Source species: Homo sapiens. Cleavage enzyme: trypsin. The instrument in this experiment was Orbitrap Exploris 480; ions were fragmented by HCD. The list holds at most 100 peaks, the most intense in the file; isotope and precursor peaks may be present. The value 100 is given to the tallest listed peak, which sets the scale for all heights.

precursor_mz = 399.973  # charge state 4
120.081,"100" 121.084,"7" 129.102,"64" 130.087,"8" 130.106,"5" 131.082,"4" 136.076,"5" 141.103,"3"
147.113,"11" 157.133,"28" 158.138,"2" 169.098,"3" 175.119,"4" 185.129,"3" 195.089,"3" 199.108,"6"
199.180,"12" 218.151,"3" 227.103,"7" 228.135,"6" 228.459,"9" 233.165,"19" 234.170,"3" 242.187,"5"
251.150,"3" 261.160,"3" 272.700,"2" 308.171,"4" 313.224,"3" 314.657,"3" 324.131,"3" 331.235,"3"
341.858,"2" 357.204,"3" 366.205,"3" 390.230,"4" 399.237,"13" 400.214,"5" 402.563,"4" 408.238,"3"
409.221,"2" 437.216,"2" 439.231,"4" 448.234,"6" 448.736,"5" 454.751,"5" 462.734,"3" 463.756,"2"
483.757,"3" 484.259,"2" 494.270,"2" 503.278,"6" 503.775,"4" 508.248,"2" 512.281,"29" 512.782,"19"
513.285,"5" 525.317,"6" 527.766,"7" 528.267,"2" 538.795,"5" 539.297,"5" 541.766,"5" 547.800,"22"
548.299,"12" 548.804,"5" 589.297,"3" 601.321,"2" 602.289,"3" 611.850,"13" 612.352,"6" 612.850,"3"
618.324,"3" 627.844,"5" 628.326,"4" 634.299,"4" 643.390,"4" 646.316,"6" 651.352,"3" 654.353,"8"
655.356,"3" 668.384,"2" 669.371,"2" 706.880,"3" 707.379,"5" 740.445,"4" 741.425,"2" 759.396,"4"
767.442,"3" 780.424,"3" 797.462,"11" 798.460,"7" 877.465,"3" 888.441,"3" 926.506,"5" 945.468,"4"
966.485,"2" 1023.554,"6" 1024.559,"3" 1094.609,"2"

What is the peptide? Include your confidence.
ALGTERTTLEGHLAK [0.99]

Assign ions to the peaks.
| m/z | ion |
|---|---|
| 147.113 | y1 |
| 218.151 | y2 |
| 331.235 | y3 |
| 525.317 | y5 |
| 654.353 | y6 |
| 767.442 | y7 |
| 627.844 | y11^2 |
| 706.880 | y13^2 |
| 185.129 | b2 |
| 129.102 | y1-18 |
| 130.087 | y1-17 |
| 313.224 | y3-18 |
| 669.371 | y12-18^2 |
| 926.506 | b9-17 |
| 463.756 | b9-17^2 |
| 157.133 | a2 |
| 130.106 | y1-18 13C |
| 158.138 | a2 13C |
| 655.356 | y6 13C |
| 707.379 | y13^2 13C |

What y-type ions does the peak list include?
y1, y2, y3, y5, y6, y7, y11 and y13.

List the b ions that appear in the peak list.
b2.

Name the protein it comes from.
Kinesin-like protein KIFC1 (KIFC1, Q9BW19), residues 180 to 194.

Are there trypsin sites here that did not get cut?
1, after R6.